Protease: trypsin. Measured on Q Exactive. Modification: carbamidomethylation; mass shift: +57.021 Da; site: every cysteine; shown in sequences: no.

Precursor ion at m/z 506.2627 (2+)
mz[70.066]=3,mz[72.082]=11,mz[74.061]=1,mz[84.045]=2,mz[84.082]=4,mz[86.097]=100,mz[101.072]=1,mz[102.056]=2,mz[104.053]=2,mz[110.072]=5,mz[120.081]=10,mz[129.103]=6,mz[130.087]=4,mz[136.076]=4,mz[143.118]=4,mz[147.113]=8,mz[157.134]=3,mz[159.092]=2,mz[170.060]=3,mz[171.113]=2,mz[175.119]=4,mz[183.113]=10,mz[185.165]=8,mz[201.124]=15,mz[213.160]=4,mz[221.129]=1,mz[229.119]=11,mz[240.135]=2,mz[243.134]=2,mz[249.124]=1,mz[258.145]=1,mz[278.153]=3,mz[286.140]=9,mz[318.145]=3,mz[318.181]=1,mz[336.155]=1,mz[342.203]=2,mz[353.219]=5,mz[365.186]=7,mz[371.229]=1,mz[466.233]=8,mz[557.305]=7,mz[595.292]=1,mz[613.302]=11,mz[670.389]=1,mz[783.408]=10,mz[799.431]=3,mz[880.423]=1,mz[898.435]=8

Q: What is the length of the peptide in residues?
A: Number of residues: 9.

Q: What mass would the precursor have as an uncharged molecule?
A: Multiplying (m/z − 1.00728) by 2 gives a neutral mass of 1010.511 Da.

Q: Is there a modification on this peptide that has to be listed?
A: Negative.

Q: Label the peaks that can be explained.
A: 147.113 (y(1) +K), 278.153 (y(2) +M), 365.186 (y(3) +S), 466.233 (y(4) +T), 613.302 (y(5) +F), 783.408 (y(7) +GL), 898.435 (y(8) +D), 229.119 (b(2) +LD), 286.140 (b(3) +G), 129.103 (y(1)-H2O), 130.087 (y(1)-NH3), 595.292 (y(5)-H2O), 880.423 (y(8)-H2O), 201.124 (a(2)), 258.145 (a(3)), 143.118 (internal GL-CO), 171.113 (internal GL), 221.129 (internal FT-CO), 249.124 (internal FT), 318.145 (internal FTS-H2O), 318.181 (internal GLF), 336.155 (internal FTS), 74.061 (imm. T), 84.082 (imm. K-NH3), 86.097 (imm. L/I), 104.053 (imm. M), 120.081 (imm. F)

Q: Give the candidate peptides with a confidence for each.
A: {"LDGLFTSMK": "99%"}